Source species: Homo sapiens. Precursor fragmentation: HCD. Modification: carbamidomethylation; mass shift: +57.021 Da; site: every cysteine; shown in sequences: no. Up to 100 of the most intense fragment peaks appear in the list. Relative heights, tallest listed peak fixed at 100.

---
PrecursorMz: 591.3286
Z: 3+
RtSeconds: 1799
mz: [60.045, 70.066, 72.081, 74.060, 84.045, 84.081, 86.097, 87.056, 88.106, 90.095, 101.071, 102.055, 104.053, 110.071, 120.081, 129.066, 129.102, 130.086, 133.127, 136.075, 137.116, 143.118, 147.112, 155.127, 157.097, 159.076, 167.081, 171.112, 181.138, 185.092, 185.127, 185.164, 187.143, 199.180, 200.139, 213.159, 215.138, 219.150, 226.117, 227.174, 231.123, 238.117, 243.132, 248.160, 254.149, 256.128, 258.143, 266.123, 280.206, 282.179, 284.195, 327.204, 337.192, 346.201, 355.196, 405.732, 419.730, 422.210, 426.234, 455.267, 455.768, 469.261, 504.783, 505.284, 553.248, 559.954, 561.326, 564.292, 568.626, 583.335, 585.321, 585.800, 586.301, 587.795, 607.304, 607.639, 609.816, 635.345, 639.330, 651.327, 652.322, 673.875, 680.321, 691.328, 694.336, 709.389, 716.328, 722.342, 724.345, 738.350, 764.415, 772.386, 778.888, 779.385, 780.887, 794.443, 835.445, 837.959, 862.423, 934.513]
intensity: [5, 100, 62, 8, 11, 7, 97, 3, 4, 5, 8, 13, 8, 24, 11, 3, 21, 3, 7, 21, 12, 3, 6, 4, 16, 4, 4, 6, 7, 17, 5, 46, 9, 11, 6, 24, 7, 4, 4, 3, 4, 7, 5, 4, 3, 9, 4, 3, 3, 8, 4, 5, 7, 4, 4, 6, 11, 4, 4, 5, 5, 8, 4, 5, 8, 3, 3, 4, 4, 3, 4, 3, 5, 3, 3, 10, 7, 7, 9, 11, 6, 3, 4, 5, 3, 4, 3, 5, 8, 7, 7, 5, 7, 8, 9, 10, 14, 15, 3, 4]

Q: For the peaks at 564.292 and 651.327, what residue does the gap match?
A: Difference 87.035, in line with serine (S) (residue mass 87.032).

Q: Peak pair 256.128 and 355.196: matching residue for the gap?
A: A difference of 99.068 is observed; it matches valine (V), residue mass 99.068.

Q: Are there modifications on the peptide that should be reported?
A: None.

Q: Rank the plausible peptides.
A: PSAVAKHFVALSTNTTK, 0.99

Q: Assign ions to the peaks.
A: P immonium = 70.066, L/I immonium = 86.097, V immonium = 72.081, H immonium = 110.071, y1-H2O = 129.102, b2 = 185.092, a2 = 157.097, y16++ = 837.959, y8 = 835.445, F immonium = 120.081, y6 = 651.327, b8++ = 419.730, y15++ = 794.443, b3 = 256.128, b9++ = 469.261, y1++ = 74.060, y7 = 764.415, b3-H2O = 238.117, y11++ = 609.816, K-NH3 immonium = 84.081, y1 = 147.112, internal AK = 200.139, internal AV = 171.112, b10++ isotope = 505.284, a4 = 327.204, S immonium = 60.045, internal AL = 185.127, y13++ = 709.389, b10++ = 504.783, internal SAV = 258.143, y9 = 934.513, y5 = 564.292, y2 = 248.160, internal SA = 159.076, b7++ = 346.201, internal VAL = 284.195, b4 = 355.196, b5 = 426.234, b2-H2O = 167.081, prec-H2O+++ = 585.321, b11++ = 561.326, y12++ = 673.875, y1-NH3 = 130.086, N immonium = 87.056, internal AV-CO = 143.118

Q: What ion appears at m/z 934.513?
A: The signal at m/z 934.513 corresponds to y9, namely the last 9 residues (VALSTNTTK), charge 1+.

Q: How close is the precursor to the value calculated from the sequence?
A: Taking 591.3282 as the calculated m/z, the error equals +0.6 ppm.

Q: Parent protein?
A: Glucose-6-phosphate isomerase (GPI, P06744), residues 236 to 252.